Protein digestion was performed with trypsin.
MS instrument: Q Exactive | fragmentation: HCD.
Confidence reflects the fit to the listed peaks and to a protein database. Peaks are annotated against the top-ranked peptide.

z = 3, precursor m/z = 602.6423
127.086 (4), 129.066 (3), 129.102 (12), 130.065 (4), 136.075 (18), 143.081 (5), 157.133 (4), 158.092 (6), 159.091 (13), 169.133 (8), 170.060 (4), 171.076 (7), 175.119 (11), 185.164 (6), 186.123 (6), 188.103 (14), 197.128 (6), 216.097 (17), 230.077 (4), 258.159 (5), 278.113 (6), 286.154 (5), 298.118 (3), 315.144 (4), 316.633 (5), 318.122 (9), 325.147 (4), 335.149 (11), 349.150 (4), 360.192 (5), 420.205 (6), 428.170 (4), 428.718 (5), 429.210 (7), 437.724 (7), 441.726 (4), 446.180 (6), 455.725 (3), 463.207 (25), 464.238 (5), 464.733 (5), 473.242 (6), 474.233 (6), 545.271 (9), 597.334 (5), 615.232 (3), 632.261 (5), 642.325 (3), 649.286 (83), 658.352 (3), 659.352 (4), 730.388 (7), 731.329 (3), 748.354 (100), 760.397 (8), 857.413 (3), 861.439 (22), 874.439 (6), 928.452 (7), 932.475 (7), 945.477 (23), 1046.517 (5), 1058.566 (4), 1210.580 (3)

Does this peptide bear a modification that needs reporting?
Yes, the peptide is modified: carbamidomethylation on C14.

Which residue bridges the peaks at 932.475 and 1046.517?
The difference is 114.042, which corresponds to asparagine (N), residue mass 114.043.

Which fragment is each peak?
175.119	y1 +R
335.149	y2 +C(+57.02)
463.207	y3 +Q
649.286	y4 +W
325.147	y4 2+
748.354	y5 +V
861.439	y6 +I
932.475	y7 +A
1046.517	y8 +N
216.097	b2 +NT
597.334	b6
760.397	b7 +Y
874.439	b8 +N
437.724	b8 2+
945.477	b9 +A
473.242	b9 2+
1058.566	b10 +I
158.092	y1-NH3
318.122	y2-NH3
446.180	y3-NH3
632.261	y4-NH3
316.633	y4-NH3 2+
731.329	y5-NH3
857.413	b8-NH3
428.718	b8-H2O 2+
429.210	b8-NH3 2+
928.452	b9-NH3
464.238	b9-H2O 2+
464.733	b9-NH3 2+
188.103	a2
169.133	internal PV-CO
186.123	internal GK
197.128	internal PV
258.159	internal VW-CO
278.113	internal YN
286.154	internal VW
315.144	internal WQ
349.150	internal YNA
360.192	internal PVY
474.233	internal PVYN
545.271	internal PVYNA
658.352	internal PVYNAI
136.075	Y immonium
159.091	W immonium

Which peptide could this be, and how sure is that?
NTGKPVYNAIVWQC(+57.02)R
Confidence: 99%

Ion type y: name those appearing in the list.
y1, y2, y3, y4, y5, y6, y7 and y8.

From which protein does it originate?
Glycerol kinase (glpK, B5Y790, Coprothermobacter proteolyticus), residues 93 to 107 (shared; other genes: 1).